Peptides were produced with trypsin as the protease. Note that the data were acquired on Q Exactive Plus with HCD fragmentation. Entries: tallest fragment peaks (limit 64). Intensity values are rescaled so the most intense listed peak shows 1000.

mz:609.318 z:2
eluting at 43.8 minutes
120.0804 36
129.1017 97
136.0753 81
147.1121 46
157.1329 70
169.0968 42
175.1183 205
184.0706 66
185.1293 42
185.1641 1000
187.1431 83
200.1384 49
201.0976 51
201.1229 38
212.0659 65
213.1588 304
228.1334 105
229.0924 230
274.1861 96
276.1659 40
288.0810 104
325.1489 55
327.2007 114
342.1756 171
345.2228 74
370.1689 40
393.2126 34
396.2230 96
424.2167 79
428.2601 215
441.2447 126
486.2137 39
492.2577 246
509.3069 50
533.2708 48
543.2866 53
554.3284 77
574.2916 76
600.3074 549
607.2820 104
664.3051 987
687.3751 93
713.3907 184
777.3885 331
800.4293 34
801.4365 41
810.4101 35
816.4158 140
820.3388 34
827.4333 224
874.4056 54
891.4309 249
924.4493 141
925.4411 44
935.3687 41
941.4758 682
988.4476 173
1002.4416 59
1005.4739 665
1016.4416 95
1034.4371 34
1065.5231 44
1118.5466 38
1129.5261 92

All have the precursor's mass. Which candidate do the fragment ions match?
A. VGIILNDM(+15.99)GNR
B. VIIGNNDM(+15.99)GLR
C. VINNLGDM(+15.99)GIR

C fits best. Matches (b and y ions) = 2 for A, 7 for B and 13 for C.

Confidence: 0.99
Assigned peaks: 175.1183 is y1, 345.2228 is y3, 492.2577 is y4, 607.2820 is y5, 664.3051 is y6, 777.3885 is y7, 891.4309 is y8, 1005.4739 is y9, 1118.5466 is y10, 213.1588 is b2, 327.2007 is b3, 441.2447 is b4, 554.3284 is b5, 428.2601 is y4-CH4SO, 543.2866 is y5-CH4SO, 713.3907 is y7-CH4SO, 827.4333 is y8-CH4SO, 874.4056 is y8-NH3, 941.4758 is y9-CH4SO, 988.4476 is y9-NH3, 424.2167 is b4-NH3, 185.1641 is a2, 600.3074 is prec-H2O++, 200.1384 is int. IN-CO, 201.0976 is int. NN-CO, 228.1334 is int. IN, 229.0924 is int. NN, 342.1756 is int. INN